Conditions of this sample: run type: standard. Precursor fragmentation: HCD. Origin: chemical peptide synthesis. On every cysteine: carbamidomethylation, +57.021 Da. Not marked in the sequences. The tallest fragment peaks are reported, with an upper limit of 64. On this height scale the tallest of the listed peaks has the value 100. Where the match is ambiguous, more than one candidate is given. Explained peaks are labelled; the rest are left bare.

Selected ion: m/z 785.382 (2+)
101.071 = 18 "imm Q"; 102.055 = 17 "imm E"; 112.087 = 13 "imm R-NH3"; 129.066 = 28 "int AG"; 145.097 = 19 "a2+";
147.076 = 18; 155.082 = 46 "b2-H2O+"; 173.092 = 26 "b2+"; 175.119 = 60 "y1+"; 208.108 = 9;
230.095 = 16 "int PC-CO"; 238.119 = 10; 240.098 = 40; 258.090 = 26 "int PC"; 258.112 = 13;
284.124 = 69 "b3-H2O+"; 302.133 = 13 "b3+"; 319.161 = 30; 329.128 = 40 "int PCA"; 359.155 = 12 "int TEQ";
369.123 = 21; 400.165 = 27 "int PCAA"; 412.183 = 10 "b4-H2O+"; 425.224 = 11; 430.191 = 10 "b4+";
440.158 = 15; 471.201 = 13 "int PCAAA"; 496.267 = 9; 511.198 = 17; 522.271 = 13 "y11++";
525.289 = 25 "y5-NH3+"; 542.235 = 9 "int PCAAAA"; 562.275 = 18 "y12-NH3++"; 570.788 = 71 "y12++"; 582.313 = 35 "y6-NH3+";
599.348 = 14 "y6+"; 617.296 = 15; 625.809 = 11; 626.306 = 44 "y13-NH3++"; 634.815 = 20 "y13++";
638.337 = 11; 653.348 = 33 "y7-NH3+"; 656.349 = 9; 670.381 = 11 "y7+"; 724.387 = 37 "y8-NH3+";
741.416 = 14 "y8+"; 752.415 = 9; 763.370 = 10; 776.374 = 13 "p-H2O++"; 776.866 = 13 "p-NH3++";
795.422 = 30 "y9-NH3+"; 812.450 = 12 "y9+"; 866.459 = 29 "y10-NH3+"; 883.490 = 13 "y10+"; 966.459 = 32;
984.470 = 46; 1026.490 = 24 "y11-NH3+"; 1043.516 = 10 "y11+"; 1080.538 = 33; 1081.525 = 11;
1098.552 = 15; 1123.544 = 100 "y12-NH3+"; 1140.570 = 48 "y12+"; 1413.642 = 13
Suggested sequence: ATEQPCAAAAGPGGRR
Match probability: 99%
Mods: only the fixed ones; Elemental formula: C62H104N24O22S; Share of listed intensity explained: 73%; Cleavages seen: 10 of 15; Neutral mass: 1568.749 Da; Stretches of unproven order: A1-T2, G11-R15